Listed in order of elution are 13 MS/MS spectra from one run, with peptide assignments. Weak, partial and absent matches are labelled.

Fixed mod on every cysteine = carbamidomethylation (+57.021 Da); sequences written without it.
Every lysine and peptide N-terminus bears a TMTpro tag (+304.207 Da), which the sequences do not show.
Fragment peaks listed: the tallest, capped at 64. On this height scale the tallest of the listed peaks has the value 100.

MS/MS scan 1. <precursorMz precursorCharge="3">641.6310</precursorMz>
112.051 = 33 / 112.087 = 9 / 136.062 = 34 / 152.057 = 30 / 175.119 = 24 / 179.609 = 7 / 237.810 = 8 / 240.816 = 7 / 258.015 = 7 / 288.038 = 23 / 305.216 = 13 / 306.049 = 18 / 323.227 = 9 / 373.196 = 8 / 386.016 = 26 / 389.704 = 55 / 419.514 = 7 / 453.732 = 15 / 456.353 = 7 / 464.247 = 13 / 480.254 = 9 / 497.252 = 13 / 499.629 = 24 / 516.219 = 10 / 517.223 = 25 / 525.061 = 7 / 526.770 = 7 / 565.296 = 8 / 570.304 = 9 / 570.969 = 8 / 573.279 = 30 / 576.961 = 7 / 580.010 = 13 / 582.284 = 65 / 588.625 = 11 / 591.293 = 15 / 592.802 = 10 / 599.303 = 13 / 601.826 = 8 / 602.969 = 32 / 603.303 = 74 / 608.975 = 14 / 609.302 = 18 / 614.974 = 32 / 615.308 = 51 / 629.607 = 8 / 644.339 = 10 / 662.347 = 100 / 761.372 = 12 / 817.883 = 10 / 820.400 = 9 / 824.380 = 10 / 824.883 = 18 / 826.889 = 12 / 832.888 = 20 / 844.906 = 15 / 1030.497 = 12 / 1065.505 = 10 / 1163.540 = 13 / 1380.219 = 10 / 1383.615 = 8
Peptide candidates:
1. RDSDAGSST(+79.97)PTTSTR | 95%
Mods: phosphorylation on T9 | From protein: SWI/SNF-related matrix-associated actin-dependent regulator of chromatin subfamily A member 4 (SMARCA4, P51532) | Taxon: Homo sapiens
Peak assignments: y1 = 175.119; y4 = 464.247; y5 = 565.296; y6 = 662.347; b4²⁺ = 389.704; b6²⁺ = 453.732; b7²⁺ = 497.252; y6-H2O = 644.339; y7-H3PO4²⁺ = 373.196; b4-NH3 = 761.372; b9-H3PO4²⁺ = 582.284; prec-H3PO4³⁺ = 608.975; imm(R-NH3) = 112.087; cleaved tag = 305.216

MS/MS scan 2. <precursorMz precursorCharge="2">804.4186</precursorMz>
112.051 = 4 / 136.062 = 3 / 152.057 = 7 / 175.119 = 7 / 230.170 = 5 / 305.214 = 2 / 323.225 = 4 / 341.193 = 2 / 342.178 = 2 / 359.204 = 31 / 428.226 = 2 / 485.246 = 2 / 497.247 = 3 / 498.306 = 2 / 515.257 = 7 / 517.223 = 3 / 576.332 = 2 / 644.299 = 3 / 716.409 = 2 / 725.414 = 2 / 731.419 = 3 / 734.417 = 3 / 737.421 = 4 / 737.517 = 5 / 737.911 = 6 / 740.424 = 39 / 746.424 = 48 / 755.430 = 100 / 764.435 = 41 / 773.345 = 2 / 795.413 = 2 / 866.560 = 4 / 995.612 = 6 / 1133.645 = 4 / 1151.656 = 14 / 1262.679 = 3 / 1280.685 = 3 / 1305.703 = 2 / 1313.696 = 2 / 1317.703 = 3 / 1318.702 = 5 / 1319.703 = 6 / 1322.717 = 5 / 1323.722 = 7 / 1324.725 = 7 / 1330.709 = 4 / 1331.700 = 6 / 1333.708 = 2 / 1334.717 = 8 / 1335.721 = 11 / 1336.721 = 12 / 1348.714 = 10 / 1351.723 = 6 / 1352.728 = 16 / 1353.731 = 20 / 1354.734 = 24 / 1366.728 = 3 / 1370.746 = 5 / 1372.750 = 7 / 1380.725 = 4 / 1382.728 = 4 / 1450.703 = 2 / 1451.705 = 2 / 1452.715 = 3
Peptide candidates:
1. KEESS(+79.97)PSR | 98%
Mods: phosphorylation on S5 | From protein: Adenylyl cyclase-associated protein 2 (CAP2, P40123) | Taxon: Homo sapiens
Peak assignments: y1 = 175.119; y3 = 359.204; b1 = 737.517; b2 = 866.560; b3 = 995.612; y3-H2O = 341.193; y3-NH3 = 342.178; y4-H3PO4 = 428.226; y5-H3PO4 = 515.257; y6-H3PO4 = 644.299; y7-H3PO4 = 773.345; b5-H3PO4 = 1151.656; b5-H3PO4²⁺ = 576.332; prec-H3PO4²⁺ = 755.430; prec-H2O²⁺ = 795.413; cleaved tag = 305.214

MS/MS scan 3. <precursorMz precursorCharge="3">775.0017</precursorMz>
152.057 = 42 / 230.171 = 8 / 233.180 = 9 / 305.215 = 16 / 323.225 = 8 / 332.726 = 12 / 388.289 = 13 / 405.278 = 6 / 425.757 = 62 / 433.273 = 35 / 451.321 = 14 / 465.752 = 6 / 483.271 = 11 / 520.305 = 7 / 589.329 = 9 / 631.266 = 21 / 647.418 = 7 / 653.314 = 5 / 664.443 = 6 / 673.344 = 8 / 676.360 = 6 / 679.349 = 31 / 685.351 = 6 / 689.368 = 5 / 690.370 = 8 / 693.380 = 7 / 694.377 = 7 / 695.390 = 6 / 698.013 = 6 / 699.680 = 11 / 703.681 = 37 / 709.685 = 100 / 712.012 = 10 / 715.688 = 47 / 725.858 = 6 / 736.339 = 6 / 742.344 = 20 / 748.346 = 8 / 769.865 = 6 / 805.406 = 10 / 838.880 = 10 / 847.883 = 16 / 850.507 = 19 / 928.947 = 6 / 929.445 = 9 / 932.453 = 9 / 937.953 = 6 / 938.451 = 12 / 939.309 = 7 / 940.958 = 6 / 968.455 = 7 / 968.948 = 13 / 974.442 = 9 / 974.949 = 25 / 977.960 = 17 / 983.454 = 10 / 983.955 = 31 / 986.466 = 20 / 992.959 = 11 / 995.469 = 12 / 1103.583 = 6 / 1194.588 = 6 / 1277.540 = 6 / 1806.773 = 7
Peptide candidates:
1. QSS(+79.97)SEQCS(+79.97)DGEGRK | 90%
Mods: phosphorylation on S3 and phosphorylation on S8 | From protein: Isoform 2 of TBC1 domain family member 4 (TBC1D4, O60343-2) | Taxon: Homo sapiens
Peak assignments: y1 = 451.321; y3 = 664.443; y3²⁺ = 332.726; y5 = 850.507; y5²⁺ = 425.757; y6²⁺ = 483.271; b1 = 433.273; b2 = 520.305; y3-NH3 = 647.418; y8-H3PO4 = 1194.588; y11-H3PO4²⁺ = 769.865; b3-H3PO4 = 589.329; b4-H3PO4 = 676.360; b5-H3PO4 = 805.406; a1 = 405.278; prec-H3PO4³⁺ = 742.344; cleaved tag = 305.215

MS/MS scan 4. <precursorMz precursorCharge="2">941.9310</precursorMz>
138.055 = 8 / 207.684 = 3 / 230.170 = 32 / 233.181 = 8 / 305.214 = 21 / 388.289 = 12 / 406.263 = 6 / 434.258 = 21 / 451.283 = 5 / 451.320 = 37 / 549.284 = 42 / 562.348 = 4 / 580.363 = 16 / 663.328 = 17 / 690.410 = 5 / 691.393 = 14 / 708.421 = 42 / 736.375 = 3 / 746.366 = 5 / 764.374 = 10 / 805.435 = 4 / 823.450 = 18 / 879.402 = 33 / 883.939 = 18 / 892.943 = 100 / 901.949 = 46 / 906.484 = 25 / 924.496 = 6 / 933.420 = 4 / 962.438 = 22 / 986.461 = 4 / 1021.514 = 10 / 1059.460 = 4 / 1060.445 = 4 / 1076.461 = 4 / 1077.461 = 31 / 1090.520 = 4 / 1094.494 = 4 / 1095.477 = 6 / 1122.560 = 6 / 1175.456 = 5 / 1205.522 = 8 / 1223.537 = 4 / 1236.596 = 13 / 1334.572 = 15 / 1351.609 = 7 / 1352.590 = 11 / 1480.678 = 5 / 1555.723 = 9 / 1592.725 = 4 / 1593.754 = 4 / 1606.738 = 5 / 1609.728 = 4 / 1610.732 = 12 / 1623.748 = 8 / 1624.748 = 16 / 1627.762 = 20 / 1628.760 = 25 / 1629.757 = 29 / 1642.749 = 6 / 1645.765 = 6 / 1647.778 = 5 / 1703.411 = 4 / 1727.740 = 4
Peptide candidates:
1. EDNTDT(+79.97)DQEK | 99%
Mods: phosphorylation on T6 | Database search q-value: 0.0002 | From protein: Kinesin-like protein KIF21A (KIF21A, Q7Z4S6) | Taxon: Homo sapiens
Peak assignments: y1 = 451.320; y2 = 580.363; y3 = 708.421; y4 = 823.450; y8 = 1334.572; b1 = 434.258; b2 = 549.284; b3 = 663.328; b4 = 764.374; b5 = 879.402; y2-H2O = 562.348; y3-H2O = 690.410; y3-NH3 = 691.393; y4-H2O = 805.435; y5-H3PO4 = 906.484; y5-H2O = 986.461; y6-H3PO4 = 1021.514; y7-H3PO4 = 1122.560; y8-H3PO4 = 1236.596; b4-H2O = 746.366; b6-H3PO4 = 962.438; b7-H3PO4 = 1077.461; b8-H3PO4 = 1205.522; a1 = 406.263; a4 = 736.375; prec-H3PO4²⁺ = 892.943; prec-NH3²⁺ = 933.420; cleaved tag = 305.214

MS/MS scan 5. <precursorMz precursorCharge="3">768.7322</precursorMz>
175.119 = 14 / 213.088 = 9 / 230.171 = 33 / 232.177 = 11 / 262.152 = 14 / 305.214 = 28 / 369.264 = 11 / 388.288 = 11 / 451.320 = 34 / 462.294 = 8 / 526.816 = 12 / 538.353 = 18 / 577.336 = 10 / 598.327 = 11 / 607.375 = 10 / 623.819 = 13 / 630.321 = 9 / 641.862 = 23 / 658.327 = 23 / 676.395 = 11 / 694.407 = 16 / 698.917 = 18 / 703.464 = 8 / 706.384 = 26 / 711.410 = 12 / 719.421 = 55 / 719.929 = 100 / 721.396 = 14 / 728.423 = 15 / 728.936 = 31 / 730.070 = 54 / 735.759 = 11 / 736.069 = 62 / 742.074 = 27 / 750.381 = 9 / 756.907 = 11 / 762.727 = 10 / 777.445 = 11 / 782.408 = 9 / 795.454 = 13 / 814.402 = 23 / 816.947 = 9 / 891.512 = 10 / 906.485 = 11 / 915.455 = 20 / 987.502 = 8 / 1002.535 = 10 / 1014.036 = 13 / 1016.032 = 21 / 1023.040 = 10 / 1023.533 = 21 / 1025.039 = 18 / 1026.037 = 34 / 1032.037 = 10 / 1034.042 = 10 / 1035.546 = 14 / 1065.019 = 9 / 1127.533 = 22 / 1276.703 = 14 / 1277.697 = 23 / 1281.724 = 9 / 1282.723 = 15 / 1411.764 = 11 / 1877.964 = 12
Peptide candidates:
1. KGEETEETSS(+79.97)SK | 85%
2. KGEETEETS(+79.97)SSK | 10%
Positional isomers that this scan does not fully resolve.
Mods: phosphorylation on S10 | From protein: Craniofacial development protein 1 (CFDP1, Q9UEE9) | Taxon: Homo sapiens
Peak assignments under the best match: y1 = 451.320; y2 = 538.353; b1²⁺ = 369.264; b3²⁺ = 462.294; b4²⁺ = 526.816; b5²⁺ = 577.336; b6 = 1282.723; b6²⁺ = 641.862; b7 = 1411.764; b7²⁺ = 706.384; b8²⁺ = 756.907; y3-H3PO4 = 607.375; y4-H3PO4 = 694.407; y5-H3PO4 = 795.454; prec-H3PO4³⁺ = 736.069; prec-H2O³⁺ = 762.727; cleaved tag = 305.214

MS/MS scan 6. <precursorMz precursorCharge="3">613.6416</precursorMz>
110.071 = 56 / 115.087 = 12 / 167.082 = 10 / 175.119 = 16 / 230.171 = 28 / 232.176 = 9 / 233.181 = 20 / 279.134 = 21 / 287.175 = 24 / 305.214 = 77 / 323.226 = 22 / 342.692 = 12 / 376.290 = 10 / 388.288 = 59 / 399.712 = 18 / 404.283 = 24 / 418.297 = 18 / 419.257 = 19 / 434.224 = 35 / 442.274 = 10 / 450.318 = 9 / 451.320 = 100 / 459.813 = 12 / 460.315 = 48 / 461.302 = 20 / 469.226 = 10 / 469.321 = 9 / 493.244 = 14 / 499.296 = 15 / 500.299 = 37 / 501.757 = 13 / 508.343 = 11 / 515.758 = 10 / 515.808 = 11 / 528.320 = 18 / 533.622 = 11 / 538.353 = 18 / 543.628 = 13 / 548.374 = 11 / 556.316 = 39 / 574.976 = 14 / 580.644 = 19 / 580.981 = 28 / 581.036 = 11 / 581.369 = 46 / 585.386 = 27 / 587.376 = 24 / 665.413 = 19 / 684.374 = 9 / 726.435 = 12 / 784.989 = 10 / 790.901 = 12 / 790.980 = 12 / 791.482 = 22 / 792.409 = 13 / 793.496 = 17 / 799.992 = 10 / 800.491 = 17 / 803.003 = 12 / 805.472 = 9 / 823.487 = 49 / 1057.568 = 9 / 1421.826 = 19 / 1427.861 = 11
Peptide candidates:
1. GGHQNS(+79.97)YKPY | 98%
Mods: phosphorylation on S6 | From protein: Heterogeneous nuclear ribonucleoprotein D0 (HNRNPD, Q14103) | Taxon: Homo sapiens
Peak assignments: y2 = 279.134; b2 = 419.257; b3 = 556.316; b4 = 684.374; b4²⁺ = 342.692; b5²⁺ = 399.712; y6-H3PO4 = 1057.568; b6-H3PO4²⁺ = 434.224; b7-H3PO4²⁺ = 515.758; a3 = 528.320; prec-H3PO4³⁺ = 580.981; imm(H) = 110.071; cleaved tag = 305.214

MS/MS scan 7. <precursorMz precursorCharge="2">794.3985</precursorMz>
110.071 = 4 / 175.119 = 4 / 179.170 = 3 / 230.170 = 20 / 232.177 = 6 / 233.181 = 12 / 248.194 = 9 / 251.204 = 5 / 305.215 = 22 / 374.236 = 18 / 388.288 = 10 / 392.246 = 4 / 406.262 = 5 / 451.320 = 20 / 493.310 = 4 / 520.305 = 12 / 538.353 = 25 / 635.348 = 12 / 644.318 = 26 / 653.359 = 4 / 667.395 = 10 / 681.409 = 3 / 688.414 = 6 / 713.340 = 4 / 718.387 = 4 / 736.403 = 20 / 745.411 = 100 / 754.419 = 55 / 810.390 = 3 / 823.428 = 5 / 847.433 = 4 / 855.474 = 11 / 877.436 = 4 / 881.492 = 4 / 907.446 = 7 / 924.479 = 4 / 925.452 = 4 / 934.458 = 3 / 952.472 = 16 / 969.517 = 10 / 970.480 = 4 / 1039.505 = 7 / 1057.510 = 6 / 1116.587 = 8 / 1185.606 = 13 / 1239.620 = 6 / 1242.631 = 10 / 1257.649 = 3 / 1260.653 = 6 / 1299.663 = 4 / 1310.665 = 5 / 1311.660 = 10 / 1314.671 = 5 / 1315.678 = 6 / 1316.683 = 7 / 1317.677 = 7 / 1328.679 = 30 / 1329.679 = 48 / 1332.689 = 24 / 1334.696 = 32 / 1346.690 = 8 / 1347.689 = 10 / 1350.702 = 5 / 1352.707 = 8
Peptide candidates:
1. S(+79.97)FNTSESK | 99%
Mods: phosphorylation on S1 | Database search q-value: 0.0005 | From protein: Ribosomal protein S6 kinase delta-1 (RPS6KC1, Q96S38) | Taxon: Homo sapiens
Peak assignments: y1 = 451.320; y2 = 538.353; y3 = 667.395; y5 = 855.474; y6 = 969.517; y7 = 1116.587; b3-H3PO4 = 635.348; b4-H3PO4 = 736.403; b5-H3PO4 = 823.428; b6-H3PO4 = 952.472; b7-H3PO4 = 1039.505; prec-H3PO4²⁺ = 745.411; cleaved tag = 305.215

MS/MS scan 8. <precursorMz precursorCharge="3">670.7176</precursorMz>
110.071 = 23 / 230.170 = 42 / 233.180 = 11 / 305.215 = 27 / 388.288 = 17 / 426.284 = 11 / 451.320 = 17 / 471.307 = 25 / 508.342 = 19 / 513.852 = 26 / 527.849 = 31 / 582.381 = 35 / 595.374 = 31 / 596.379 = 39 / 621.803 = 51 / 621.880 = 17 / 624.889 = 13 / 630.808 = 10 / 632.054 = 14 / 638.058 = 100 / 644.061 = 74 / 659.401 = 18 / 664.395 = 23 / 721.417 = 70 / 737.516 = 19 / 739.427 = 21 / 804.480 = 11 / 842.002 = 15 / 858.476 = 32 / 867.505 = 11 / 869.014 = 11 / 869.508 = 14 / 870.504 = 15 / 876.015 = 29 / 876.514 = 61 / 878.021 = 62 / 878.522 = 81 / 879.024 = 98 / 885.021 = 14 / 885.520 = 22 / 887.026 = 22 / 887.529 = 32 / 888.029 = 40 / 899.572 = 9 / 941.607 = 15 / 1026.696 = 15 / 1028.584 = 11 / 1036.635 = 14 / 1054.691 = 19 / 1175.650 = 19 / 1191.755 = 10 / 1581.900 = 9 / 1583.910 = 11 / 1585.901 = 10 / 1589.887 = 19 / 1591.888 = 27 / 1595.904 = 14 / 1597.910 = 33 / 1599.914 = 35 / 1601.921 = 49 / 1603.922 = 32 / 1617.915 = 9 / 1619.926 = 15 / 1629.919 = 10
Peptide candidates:
1. KFGLHGS(+79.97)SGK | 99%
Mods: phosphorylation on S7 | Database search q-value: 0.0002 | From protein: Isoform 2 of Exocyst complex component 1 (EXOC1, Q9NV70-2) | Taxon: Homo sapiens
Peak assignments: y1 = 451.320; y2 = 508.342; y3 = 595.374; b1 = 737.516; b3 = 941.607; b3²⁺ = 471.307; b4 = 1054.691; b4²⁺ = 527.849; b5 = 1191.755; b5²⁺ = 596.379; b6²⁺ = 624.889; y4-H3PO4 = 664.395; y5-H3PO4 = 721.417; y6-H3PO4 = 858.476; y8-H3PO4 = 1028.584; y9-H3PO4 = 1175.650; b7-H3PO4²⁺ = 659.401; a4 = 1026.696; prec-H3PO4³⁺ = 638.058; imm(H) = 110.071; cleaved tag = 305.215

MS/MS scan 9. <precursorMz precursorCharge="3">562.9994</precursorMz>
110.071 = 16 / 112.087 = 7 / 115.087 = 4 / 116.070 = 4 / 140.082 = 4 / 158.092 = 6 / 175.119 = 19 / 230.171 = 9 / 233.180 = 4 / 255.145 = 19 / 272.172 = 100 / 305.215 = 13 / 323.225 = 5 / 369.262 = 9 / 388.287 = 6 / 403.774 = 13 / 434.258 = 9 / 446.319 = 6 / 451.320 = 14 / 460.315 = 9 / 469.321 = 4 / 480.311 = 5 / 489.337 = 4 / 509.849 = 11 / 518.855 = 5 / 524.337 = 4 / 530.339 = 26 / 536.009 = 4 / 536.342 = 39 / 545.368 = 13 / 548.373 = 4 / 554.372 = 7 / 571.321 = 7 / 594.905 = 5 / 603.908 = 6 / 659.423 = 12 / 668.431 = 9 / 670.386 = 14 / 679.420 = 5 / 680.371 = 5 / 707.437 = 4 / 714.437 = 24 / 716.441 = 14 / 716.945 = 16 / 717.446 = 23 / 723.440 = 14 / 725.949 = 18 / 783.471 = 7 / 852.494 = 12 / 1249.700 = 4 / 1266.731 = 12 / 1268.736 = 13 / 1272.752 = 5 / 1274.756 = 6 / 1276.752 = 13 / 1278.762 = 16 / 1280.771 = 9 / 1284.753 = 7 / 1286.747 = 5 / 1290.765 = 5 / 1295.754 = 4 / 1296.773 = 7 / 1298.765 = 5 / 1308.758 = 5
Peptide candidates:
1. KS(+79.97)IVAVEPR | 99%
Mods: phosphorylation on S2 | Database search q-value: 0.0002 | From protein: Zinc finger MYM-type protein 4 (ZMYM4, Q5VZL5) | Taxon: Homo sapiens
Peak assignments: y1 = 175.119; y2 = 272.172; y5 = 571.321; y6 = 670.386; y7 = 783.471; b1²⁺ = 369.262; y1-NH3 = 158.092; y2-NH3 = 255.145; y8-H3PO4 = 852.494; b2-H3PO4²⁺ = 403.774; b3-H3PO4²⁺ = 460.315; b4-H3PO4²⁺ = 509.849; b5-H3PO4²⁺ = 545.368; b6-H3PO4²⁺ = 594.905; b7-H3PO4²⁺ = 659.423; prec-H3PO4³⁺ = 530.339; imm(R-NH3) = 112.087; cleaved tag = 305.215

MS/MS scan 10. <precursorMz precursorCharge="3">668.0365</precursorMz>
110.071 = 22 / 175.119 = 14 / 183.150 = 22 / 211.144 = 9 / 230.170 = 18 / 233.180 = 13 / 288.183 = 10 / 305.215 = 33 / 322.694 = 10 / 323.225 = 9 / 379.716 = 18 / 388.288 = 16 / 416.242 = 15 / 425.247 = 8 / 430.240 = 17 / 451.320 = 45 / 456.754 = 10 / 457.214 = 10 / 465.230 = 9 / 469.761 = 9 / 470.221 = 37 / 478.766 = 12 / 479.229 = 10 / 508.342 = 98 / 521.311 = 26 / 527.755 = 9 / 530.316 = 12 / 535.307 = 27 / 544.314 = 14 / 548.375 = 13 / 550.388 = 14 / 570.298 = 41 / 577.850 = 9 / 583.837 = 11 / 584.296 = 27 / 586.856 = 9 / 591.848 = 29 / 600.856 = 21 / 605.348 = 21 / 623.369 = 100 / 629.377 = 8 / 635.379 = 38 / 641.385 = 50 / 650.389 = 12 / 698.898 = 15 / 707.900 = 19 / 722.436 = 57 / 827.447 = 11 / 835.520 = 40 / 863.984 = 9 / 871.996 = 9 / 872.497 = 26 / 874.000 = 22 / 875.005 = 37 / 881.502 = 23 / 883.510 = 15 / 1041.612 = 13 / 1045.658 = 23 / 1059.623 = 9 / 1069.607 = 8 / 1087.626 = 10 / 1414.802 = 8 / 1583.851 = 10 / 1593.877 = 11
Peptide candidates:
1. NRS(+79.97)NTPILVDGK | 95%
2. NRSNT(+79.97)PILVDGK | 5%
Positional isomers that this scan does not fully resolve.
Mods: phosphorylation on S3 | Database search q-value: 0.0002 | From protein: Glucose-6-phosphate isomerase (GPI, P06744) | Taxon: Homo sapiens
Peak assignments under the best match: y1 = 451.320; y2 = 508.342; y3 = 623.369; y4 = 722.436; y5 = 835.520; y7 = 1045.658; y11 = 1583.851; b2²⁺ = 288.183; b5²⁺ = 479.229; b6²⁺ = 527.755; b7²⁺ = 584.296; b3-H3PO4²⁺ = 322.694; b4-H3PO4²⁺ = 379.716; b5-H3PO4²⁺ = 430.240; b5-H2O²⁺ = 470.221; b6-H3PO4²⁺ = 478.766; b7-H3PO4 = 1069.607; b7-H3PO4²⁺ = 535.307; b8-H3PO4²⁺ = 591.848; b9-H3PO4²⁺ = 641.385; b10-H3PO4²⁺ = 698.898; prec-H3PO4³⁺ = 635.379; int(PI-CO) = 183.150; int(PI) = 211.144; cleaved tag = 305.215

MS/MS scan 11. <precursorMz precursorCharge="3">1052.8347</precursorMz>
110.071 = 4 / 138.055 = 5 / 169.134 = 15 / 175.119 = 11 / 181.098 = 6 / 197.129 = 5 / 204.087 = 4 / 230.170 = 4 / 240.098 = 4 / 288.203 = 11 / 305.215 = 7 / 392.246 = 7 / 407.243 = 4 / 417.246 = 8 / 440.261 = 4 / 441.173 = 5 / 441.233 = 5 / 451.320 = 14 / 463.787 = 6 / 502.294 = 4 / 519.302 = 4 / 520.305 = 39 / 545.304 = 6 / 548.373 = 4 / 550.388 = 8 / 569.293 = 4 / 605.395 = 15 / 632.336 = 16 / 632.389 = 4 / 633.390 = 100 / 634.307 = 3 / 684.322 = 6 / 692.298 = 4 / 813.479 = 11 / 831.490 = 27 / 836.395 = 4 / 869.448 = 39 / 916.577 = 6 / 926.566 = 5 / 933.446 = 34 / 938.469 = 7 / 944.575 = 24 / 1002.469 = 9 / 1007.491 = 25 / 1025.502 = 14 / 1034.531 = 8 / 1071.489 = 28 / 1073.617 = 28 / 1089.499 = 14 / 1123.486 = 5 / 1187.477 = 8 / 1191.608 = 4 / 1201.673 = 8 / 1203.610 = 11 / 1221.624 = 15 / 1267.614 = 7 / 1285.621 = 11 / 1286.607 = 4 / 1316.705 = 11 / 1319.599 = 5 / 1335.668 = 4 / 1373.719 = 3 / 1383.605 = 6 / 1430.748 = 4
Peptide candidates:
1. SQLPTLEQDGGTQNPVSS(+79.97)PGM(+15.99)SQELR | 95%
Mods: phosphorylation on S18 and oxidation on M21 | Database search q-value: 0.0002 | From protein: Transcriptional coactivator YAP1 (YAP1, P46937) | Taxon: Homo sapiens
Peak assignments: y1 = 175.119; y2 = 288.203; y3 = 417.246; y4 = 545.304; y5 = 632.336; y7 = 836.395; y8 = 933.446; y10 = 1187.477; y12 = 1383.605; y12²⁺ = 692.298; b1 = 392.246; b2 = 520.305; b3 = 633.390; b5 = 831.490; b6 = 944.575; b7 = 1073.617; b8 = 1201.673; b9 = 1316.705; b10 = 1373.719; b11 = 1430.748; y8-CH4SO = 869.448; y9-H3PO4 = 1002.469; y10-H3PO4 = 1089.499; y10-CH4SO = 1123.486; y12-H3PO4 = 1285.621; y12-CH4SO = 1319.599; b2-H2O = 502.294; b5-H2O = 813.479; b6-H2O = 926.566; a3 = 605.395; a6 = 916.577; int(PV-CO) = 169.134; int(PV) = 197.129; int(PTLE) = 441.233; int(PTLEQ) = 569.293; int(PTLEQD) = 684.322; cleaved tag = 305.215

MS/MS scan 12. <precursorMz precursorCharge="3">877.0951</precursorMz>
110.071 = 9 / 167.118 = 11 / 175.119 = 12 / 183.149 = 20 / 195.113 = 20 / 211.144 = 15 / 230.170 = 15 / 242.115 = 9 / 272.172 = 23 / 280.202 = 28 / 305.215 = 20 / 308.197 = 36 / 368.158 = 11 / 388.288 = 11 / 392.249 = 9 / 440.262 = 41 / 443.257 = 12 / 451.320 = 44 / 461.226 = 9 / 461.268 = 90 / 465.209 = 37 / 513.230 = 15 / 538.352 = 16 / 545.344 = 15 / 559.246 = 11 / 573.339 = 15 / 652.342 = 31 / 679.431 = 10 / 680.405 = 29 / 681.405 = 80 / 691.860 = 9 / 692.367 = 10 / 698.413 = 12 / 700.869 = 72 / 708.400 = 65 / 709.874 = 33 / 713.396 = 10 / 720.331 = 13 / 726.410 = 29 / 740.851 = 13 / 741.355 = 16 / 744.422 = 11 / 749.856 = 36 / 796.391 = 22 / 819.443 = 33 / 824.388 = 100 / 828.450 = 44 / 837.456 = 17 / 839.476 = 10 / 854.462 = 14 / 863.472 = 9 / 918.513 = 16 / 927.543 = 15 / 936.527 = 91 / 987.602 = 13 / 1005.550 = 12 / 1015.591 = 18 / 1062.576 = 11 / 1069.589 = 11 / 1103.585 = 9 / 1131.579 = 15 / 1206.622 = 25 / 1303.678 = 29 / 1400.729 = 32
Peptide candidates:
1. SS(+79.97)PPAPPLPPGSGS(+79.97)PGTPQALPR | 95%
Mods: phosphorylation on S2 and phosphorylation on S14 | From protein: SH3 domain-binding protein 1 (SH3BP1, Q9Y3L3) | Taxon: Homo sapiens
Peak assignments: y1 = 175.119; y2 = 272.172; y6 = 681.405; y8 = 839.476; y9 = 936.527; y15²⁺ = 749.856; b1 = 392.249; b2 = 559.246; b5 = 824.388; b8 = 1131.579; y9-H2O = 918.513; y10-H3PO4 = 1005.550; y11-H3PO4 = 1062.576; y13-H3PO4 = 1206.622; y14-H3PO4 = 1303.678; y14-H3PO4²⁺ = 652.342; y15-H3PO4 = 1400.729; y15-H3PO4²⁺ = 700.869; y15-H2O²⁺ = 740.851; y18-H3PO4²⁺ = 854.462; b2-H3PO4 = 461.268; b5-H3PO4 = 726.410; a5 = 796.391; a8 = 1103.585; int(PP-CO) = 167.118; int(PL-CO) = 183.149; int(PP) = 195.113; int(PL) = 211.144; int(PGS) = 242.115; int(PPL) = 308.197; int(PPAPPL) = 573.339; cleaved tag = 305.215; y15-H2O²⁺ isotope = 741.355

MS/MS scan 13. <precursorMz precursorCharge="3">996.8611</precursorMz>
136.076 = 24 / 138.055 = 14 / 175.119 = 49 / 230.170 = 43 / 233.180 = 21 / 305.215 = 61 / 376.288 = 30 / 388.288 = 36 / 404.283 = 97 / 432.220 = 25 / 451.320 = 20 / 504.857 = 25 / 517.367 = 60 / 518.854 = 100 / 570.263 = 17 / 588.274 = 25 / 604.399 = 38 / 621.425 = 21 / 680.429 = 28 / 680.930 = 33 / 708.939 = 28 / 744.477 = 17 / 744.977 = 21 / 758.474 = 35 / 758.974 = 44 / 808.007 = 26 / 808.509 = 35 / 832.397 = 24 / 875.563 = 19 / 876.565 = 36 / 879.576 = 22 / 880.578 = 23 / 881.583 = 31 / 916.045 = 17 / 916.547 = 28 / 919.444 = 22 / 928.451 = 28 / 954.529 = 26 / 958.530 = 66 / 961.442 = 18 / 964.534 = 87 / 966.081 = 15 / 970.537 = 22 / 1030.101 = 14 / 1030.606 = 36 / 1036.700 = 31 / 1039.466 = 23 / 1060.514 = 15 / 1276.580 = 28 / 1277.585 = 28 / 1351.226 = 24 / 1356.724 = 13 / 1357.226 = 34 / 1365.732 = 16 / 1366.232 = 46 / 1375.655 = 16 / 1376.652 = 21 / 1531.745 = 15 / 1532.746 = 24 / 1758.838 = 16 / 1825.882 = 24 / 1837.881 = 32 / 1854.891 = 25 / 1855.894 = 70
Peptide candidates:
1. VLSKPPEGVVSEVEMLSS(+79.97)QER | 65%
2. VLSKPPEGVVSEVEMLS(+79.97)SQER | 35%
Positional isomers that this scan does not fully resolve.
From protein: A-kinase anchor protein 12 (AKAP12, Q02952) | Taxon: Homo sapiens
Peak assignments under the best match: y1 = 175.119; y3 = 432.220; b1 = 404.283; b2 = 517.367; b3 = 604.399; b4 = 1036.700; b4²⁺ = 518.854; b7²⁺ = 680.429; b8²⁺ = 708.939; b9²⁺ = 758.474; b10²⁺ = 808.007; b12²⁺ = 916.045; b14²⁺ = 1030.101; y5-H3PO4 = 588.274; y7-H3PO4 = 832.397; y8-H3PO4 = 961.442; y9-H3PO4 = 1060.514; y11-H3PO4 = 1276.580; y12-H3PO4 = 1375.655; y14-H3PO4 = 1531.745; y17-H3PO4 = 1854.891; a1 = 376.288; cleaved tag = 305.215; b7²⁺ isotope = 680.930; b9²⁺ isotope = 758.974; b10²⁺ isotope = 808.509; b12²⁺ isotope = 916.547; y11-H3PO4 isotope = 1277.585; y12-H3PO4 isotope = 1376.652; y14-H3PO4 isotope = 1532.746

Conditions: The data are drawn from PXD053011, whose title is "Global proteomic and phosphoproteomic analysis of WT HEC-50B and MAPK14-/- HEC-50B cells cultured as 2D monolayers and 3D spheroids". Organism(s): Homo sapiens. The study asks how 3D spheroid culture, which mimics malignant peritoneal effusion, changes the proteome and phosphoproteome of high grade endometrial carcinoma cells, and whether the kinase MAPK14 (p38a) is needed for these changes. Wild type and MAPK14 knockout HEC-50B cells were grown as 2D monolayers or 3D spheroids for 12 days in biological triplicate, then TMTpro 16plex labelled and pooled. These runs are the phosphopeptide-enriched fractions of the pooled plex. CSK lysis, reduction/alkylation, LysC/trypsin digestion, TMTpro 16plex labelling, pooling, high pH reversed-phase fractionation, Fe-NTA phosphopeptide enrichment; nanoLC on Aurora C18, 100 min gradient, Orbitrap Exploris 480 turboTMTpro, HCD. Recorded for this sample: strain: HEC-50B; material: cells; time: 12 days culture; extract: phosphopeptides (Fe-NTA enrichment); mixed conditions: wild type and MAPK14 knockout, 2D monolayer and 3D spheroid; fraction: 3. Proteins were digested with trypsin. The instrument in this experiment was Orbitrap Exploris 480; ions were fragmented by HCD.